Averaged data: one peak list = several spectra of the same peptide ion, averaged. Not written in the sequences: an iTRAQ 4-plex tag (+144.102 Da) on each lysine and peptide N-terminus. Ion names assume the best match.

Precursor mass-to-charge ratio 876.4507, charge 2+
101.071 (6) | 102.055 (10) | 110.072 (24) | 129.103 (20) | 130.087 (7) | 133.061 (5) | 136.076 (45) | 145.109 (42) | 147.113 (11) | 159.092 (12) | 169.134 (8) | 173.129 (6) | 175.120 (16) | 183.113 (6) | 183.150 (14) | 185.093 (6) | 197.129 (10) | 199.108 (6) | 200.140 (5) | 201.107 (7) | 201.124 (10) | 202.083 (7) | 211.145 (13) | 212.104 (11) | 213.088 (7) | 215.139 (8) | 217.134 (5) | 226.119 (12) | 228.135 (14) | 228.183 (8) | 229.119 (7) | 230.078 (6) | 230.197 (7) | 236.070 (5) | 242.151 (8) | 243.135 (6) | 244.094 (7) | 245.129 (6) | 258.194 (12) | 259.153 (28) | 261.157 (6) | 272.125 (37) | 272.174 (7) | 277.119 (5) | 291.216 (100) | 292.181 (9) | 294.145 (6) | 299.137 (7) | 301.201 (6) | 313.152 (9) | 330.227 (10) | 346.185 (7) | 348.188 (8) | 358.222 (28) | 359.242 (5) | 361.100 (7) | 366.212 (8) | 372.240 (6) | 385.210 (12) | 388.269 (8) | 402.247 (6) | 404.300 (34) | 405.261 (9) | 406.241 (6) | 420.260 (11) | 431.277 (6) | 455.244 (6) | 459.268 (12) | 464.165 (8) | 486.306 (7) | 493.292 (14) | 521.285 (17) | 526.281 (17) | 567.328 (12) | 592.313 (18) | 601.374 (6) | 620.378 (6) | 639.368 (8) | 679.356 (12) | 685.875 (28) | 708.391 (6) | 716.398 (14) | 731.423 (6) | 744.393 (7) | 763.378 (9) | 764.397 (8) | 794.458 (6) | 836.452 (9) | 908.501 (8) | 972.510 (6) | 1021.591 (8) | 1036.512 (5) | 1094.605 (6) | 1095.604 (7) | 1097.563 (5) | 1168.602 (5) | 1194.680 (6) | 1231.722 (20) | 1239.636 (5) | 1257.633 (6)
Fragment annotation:
291.22 → y1
406.24 → y2
679.36 → y4
1036.51 → y7
258.19 → b1
359.24 → b2
601.37 → b4
716.40 → b5
230.20 → a1
102.06 → imm. E
159.09 → imm. W
145.11 → cleaved tag
Peptide: ITLEDLEDSWDK - 99%
Modifications: only the fixed ones | Molecular formula: C72[13C]6H122N16[15N]2O27 | Intensity explained: 20% | Bonds covered: 7 of 11 | Residues whose order the peaks leave open: L3-E4, L6-D8, S9-W10

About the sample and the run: The sample is from Plasmodium falciparum. Dissociation method: HCD.